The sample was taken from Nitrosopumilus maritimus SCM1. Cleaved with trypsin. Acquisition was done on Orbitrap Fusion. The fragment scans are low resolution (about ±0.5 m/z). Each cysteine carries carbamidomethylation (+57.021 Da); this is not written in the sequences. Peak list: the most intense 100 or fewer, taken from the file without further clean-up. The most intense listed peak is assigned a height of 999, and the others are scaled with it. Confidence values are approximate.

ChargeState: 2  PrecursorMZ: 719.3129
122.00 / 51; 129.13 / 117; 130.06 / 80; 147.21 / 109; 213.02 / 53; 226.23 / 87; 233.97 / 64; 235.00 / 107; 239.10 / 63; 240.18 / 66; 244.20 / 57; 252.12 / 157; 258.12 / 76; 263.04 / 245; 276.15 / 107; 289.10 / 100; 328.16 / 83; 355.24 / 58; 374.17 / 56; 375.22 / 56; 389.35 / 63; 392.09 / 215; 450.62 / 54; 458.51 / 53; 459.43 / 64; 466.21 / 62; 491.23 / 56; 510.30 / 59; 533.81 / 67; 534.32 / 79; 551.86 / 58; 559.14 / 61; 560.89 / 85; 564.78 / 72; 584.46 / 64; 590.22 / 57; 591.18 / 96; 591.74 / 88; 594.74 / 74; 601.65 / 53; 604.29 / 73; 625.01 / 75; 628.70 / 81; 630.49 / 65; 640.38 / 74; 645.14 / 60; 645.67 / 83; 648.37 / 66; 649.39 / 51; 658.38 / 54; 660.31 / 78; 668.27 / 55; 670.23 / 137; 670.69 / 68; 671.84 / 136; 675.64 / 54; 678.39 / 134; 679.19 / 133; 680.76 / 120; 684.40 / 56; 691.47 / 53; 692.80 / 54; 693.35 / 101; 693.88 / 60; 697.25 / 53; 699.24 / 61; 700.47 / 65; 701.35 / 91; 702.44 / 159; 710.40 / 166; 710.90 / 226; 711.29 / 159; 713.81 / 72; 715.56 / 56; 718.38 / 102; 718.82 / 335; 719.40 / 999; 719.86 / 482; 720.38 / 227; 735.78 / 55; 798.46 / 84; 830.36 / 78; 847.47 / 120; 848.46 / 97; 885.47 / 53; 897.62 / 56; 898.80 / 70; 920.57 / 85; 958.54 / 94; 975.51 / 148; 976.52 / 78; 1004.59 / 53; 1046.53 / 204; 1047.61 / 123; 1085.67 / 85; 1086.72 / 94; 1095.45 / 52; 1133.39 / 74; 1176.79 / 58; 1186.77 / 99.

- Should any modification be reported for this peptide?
  Yes. Present: oxidation on M1.

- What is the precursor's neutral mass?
  Multiplying (m/z − 1.00728) by 2 gives a neutral mass of 1436.611 Da.

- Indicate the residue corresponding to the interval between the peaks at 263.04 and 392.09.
  The difference is 129.05, which corresponds to glutamate (E), residue mass 129.04.

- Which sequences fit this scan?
  M[+15.9949]DEAQQNSEIEK
Posterior probability: 99%

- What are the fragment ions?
  129.13 (y1-H2O+); 147.21 (y1+); 235.00 (a2+); 263.04 (b2+); 276.15 (y2+); 374.17 (b3-H2O+); 389.35 (y3+); 392.09 (b3+); 591.18 (b5+); 701.35 (y6-H2O+ or b6-H2O+); 710.40 (prec-H2O++); 847.47 (y7+); 975.51 (y8+); 976.52 (y8+ 13C); 1046.53 (y9+); 1047.61 (y9+ 13C)

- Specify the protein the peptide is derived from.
  Uncharacterized protein (Nmar_1082, A9A4K0), residues 1 to 12.

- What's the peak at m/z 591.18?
  The peak at m/z 591.18 is b5+: the first 5 residues (MDEAQ), charge 1+.

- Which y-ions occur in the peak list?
  y1, y2, y3, y7, y8 and y9.